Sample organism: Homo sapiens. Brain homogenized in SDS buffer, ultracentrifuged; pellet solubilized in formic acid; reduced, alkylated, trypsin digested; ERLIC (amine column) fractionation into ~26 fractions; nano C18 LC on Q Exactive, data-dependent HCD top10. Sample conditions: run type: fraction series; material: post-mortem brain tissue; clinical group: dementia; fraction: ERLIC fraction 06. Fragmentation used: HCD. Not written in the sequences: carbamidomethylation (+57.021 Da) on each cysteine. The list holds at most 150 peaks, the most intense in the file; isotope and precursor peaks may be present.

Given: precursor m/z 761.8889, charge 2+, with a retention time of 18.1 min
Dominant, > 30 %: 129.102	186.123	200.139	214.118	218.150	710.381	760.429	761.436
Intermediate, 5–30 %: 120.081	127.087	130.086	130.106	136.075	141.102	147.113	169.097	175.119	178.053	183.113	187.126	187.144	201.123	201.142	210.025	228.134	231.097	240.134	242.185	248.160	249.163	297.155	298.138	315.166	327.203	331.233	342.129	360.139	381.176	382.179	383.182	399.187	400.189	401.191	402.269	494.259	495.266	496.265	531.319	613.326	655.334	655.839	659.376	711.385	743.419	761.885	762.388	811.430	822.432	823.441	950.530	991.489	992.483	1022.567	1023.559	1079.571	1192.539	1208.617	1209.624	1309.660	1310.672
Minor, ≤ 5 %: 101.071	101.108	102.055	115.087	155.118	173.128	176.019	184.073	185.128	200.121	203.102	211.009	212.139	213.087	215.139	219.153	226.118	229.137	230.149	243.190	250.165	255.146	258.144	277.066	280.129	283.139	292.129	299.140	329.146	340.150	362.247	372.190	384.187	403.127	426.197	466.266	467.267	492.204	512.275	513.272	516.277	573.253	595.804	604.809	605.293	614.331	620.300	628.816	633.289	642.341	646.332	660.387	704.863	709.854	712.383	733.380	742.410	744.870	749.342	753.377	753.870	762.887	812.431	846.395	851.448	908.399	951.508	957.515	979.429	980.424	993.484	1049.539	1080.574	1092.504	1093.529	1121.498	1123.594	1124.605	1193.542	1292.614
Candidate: NVTEEKYQEALAK
Estimated probability: 99%
Error: -2.8 ppm
Share of listed intensity explained: 50%
Protein: Superoxide dismutase [Mn], mitochondrial (SOD2, P04179)
Measured neutral mass: 1521.763 Da
Peak labels: 147.11 = y1; 218.15 = y2; 331.23 = y3; 402.27 = y4; 531.32 = y5; 659.38 = y6; 822.43 = y7; 950.53 = y8; 1079.57 = y9; 1208.62 = y10; 604.81 = y10^2; 1309.66 = y11; 655.33 = y11^2; 704.86 = y12^2; 214.12 = b2; 315.17 = b3; 573.25 = b5; 1121.50 = b9; 1192.54 = b10; 129.10 = y1-H2O; 130.09 = y1-NH3; 200.14 = y2-H2O; 201.12 = y2-NH3; 642.34 = y6-NH3; 595.80 = y10-H2O^2; 646.33 = y11-H2O^2; 297.16 = b3-H2O; 298.14 = b3-NH3; 426.20 = b4-H2O; 846.40 = b7-H2O; 186.12 = a2; 753.38 = precursor-NH3^2; 761.89 = precursor^2; 329.15 = int. QEA; 342.13 = int. TEE-H2O; 360.14 = int. TEE; 101.07 = immonium Q; 101.11 = immonium K; 102.06 = immonium E; 136.08 = immonium Y; 130.11 = y1-H2O+i; 187.13 = a2+i; 201.14 = y2-H2O+i; 219.15 = y2+i; 299.14 = b3-NH3+i; 655.84 = y11^2+i; 762.39 = precursor^2+i; 762.89 = precursor^2+2i; 823.44 = y7+i; 1080.57 = y9+i; 1193.54 = b10+i; 1209.62 = y10+i; 1310.67 = y11+i